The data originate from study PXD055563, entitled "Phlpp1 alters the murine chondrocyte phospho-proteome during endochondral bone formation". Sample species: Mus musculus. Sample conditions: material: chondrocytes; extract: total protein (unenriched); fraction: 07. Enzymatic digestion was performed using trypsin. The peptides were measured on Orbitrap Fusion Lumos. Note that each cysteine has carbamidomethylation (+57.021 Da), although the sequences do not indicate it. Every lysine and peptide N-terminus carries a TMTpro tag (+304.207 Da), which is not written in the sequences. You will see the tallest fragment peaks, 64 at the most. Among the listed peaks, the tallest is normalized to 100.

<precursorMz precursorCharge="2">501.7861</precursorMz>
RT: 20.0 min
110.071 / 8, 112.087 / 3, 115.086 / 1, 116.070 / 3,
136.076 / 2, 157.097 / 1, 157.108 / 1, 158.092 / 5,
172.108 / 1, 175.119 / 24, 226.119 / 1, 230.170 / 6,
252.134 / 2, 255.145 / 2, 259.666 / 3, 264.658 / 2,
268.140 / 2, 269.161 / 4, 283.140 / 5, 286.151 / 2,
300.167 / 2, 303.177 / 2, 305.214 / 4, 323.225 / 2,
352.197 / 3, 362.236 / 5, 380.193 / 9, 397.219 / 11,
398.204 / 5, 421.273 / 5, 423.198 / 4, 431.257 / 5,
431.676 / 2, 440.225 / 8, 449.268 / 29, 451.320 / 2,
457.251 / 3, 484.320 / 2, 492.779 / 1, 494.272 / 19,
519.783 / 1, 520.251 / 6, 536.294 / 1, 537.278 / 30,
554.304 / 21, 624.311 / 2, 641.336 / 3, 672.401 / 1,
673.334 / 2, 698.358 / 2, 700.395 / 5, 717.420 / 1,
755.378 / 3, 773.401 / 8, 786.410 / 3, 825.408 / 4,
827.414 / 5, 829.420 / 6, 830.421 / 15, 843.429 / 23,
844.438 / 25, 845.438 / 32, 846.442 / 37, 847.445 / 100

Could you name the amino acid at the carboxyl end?
R, arginine.

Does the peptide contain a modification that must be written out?
No, none.

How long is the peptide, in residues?
The peptide has 8 residues.

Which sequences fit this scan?
- GSPPGGAR, probability 98%

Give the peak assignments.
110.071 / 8 ?, 112.087 / 3 immonium R-NH3, 115.086 / 1 ?, 116.070 / 3 ?,
136.076 / 2 ?, 157.097 / 1 ?, 157.108 / 1 y1-H2O, 158.092 / 5 y1-NH3,
172.108 / 1 ?, 175.119 / 24 y1, 226.119 / 1 ?, 230.170 / 6 ?,
252.134 / 2 PPG internal, 255.145 / 2 ?, 259.666 / 3 ?, 264.658 / 2 ?,
268.140 / 2 ?, 269.161 / 4 ?, 283.140 / 5 PGGA internal, 286.151 / 2 y3-NH3,
300.167 / 2 ?, 303.177 / 2 y3, 305.214 / 4 cleaved tag, 323.225 / 2 ?,
352.197 / 3 ?, 362.236 / 5 b1, 380.193 / 9 PPGGA internal, 397.219 / 11 ?,
398.204 / 5 ?, 421.273 / 5 a2, 423.198 / 4 ?, 431.257 / 5 b2-H2O,
431.676 / 2 ?, 440.225 / 8 y5-NH3, 449.268 / 29 b2, 451.320 / 2 ?,
457.251 / 3 y5, 484.320 / 2 ?, 492.779 / 1 precursor-H2O(2+), 494.272 / 19 ?,
519.783 / 1 ?, 520.251 / 6 ?, 536.294 / 1 ?, 537.278 / 30 y6-NH3,
554.304 / 21 y6, 624.311 / 2 y7-NH3, 641.336 / 3 y7, 672.401 / 1 a5,
673.334 / 2 ?, 698.358 / 2 ?, 700.395 / 5 b5, 717.420 / 1 ?,
755.378 / 3 ?, 773.401 / 8 ?, 786.410 / 3 ?, 825.408 / 4 ?,
827.414 / 5 ?, 829.420 / 6 ?, 830.421 / 15 ?, 843.429 / 23 ?,
844.438 / 25 ?, 845.438 / 32 ?, 846.442 / 37 ?, 847.445 / 100 ?

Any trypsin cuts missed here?
No missed cleavages.

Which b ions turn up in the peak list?
b1, b2 and b5.

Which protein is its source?
Rap guanine nucleotide exchange factor 4 (Rapgef4, Q571A8), residues 3 to 10.